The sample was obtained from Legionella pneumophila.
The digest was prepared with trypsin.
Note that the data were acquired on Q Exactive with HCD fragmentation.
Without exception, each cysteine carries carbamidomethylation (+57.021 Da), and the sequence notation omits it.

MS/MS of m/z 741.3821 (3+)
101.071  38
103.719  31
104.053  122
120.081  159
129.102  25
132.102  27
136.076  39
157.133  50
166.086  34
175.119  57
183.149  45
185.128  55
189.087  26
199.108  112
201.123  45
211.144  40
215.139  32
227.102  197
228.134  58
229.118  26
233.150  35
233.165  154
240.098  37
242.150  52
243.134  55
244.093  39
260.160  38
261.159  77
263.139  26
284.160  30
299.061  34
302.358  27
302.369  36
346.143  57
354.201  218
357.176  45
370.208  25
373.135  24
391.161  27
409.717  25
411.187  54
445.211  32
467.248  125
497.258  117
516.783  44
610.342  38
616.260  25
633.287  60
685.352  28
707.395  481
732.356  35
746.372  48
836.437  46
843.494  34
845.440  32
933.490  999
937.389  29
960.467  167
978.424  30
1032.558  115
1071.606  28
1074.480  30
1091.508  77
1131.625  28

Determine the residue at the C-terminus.
Arginine [R].

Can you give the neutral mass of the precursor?
Subtract 1.00728 from the m/z and multiply the result by 3: 2221.124 Da.

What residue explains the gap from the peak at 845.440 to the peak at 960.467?
That is a gap of 115.027, so it matches aspartate (D) (residue mass 115.027).

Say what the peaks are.
104.053 = M immonium, 120.081 = F immonium, 175.119 = y1, 183.149 = PL-CO internal, 199.108 = PE-CO internal, 211.144 = PL internal, 215.139 = EL-CO internal, 227.102 = PE internal, 228.134 = LGG internal, 233.165 = a2, 243.134 = EL internal, 244.093 = EN internal, 261.159 = b2, 346.143 = VDM internal, 354.201 = y7²⁺, 357.176 = NEL internal, 373.135 = ENE internal, 391.161 = FEN internal, 409.717 = y8-H2O²⁺, 445.211 = VDMV internal, 467.248 = y9²⁺, 497.258 = y5, 516.783 = y10²⁺, 610.342 = y6, 616.260 = b5-NH3, 633.287 = b5, 707.395 = y7, 746.372 = b6, 836.437 = y8, 845.440 = b7, 933.490 = y9, 960.467 = b8, 1032.558 = y10, 1074.480 = b9-NH3, 1091.508 = b9, 1131.625 = y11

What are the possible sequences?
IFENELVDMVVPEPLGGAHR (high)

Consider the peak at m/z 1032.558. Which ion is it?
Peak at m/z 1032.558, assigned y10: the last 10 residues (VPEPLGGAHR), charge 1+.

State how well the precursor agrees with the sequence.
Taking 741.3807 as the calculated m/z, the error equals +1.9 ppm.

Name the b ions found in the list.
b2, b5, b6, b7, b8 and b9.

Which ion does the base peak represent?
m/z 933.490 is y9: the last 9 residues (PEPLGGAHR), charge 1+.